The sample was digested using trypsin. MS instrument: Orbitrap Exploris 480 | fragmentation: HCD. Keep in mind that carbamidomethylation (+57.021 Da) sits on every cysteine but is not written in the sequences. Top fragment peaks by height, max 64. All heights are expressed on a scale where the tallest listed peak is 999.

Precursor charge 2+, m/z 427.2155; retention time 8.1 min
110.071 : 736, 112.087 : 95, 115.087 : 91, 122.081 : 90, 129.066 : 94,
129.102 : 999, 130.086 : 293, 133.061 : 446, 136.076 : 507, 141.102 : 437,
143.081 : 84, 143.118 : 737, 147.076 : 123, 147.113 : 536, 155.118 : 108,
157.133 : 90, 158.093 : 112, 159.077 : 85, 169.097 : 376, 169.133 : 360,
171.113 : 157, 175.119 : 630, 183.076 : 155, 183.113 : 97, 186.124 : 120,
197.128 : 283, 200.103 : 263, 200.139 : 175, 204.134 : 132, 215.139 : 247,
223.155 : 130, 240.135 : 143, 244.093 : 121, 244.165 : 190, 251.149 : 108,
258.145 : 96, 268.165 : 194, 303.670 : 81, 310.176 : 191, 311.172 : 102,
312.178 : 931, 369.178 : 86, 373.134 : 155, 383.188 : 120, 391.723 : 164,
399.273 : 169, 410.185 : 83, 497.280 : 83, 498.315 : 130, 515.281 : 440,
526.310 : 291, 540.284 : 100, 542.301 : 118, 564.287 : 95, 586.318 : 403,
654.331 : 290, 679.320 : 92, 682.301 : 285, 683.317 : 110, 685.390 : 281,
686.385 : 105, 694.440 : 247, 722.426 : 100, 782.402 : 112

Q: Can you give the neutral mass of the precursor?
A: By the relation M = (m/z − 1.00728) × 2, M is 852.416 Da.

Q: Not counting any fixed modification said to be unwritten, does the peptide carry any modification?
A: None.

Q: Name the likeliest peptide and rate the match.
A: AQNIDHR
P(correct): 98%

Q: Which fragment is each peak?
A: {"312.178": "y2", "110.071": "imm. H", "175.119": "y1", "654.331": "y5", "200.103": "b2", "183.076": "b2-NH3", "383.188": "y6-NH3^2", "158.093": "y1-NH3", "782.402": "y6", "540.284": "y4", "112.087": "imm. R-NH3", "679.320": "b6", "410.185": "y3-NH3"}

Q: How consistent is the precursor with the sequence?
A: By calculation the m/z is 427.2174, which means an error of -4.4 ppm.

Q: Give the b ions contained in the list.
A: b2 and b6.